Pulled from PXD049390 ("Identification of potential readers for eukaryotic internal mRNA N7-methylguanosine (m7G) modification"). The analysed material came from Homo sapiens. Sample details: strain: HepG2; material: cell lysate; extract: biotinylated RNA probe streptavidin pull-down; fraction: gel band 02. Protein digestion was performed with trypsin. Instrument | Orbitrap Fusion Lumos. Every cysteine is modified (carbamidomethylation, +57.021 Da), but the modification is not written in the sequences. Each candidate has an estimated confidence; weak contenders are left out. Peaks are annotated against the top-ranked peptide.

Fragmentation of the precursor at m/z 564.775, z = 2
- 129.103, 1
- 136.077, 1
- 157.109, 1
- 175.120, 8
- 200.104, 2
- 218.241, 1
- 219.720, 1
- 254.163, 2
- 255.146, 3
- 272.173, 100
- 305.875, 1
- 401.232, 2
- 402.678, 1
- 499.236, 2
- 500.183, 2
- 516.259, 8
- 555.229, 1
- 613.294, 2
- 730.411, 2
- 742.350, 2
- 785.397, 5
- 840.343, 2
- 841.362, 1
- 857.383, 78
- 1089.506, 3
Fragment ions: 157.109: y1-H2O; 175.120: y1; 254.163: y2-H2O; 255.146: y2-NH3; 272.173: y2; 401.232: b3; 499.236: b4-NH3; 516.259: b4; 613.294: y5; 742.350: b6; 857.383: b7
Potential peptides: {"FPRDPEDPR": 0.99}
Calculated mass: 1127.5360 Da | Matched intensity: 89% | Cleavages seen: 5 of 8 | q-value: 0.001 | Source protein: pre-mRNA 3' end processing protein WDR33 (WDR33, Q9C0J8) | Taxon: Homo sapiens | Neutral mass: 1127.535 Da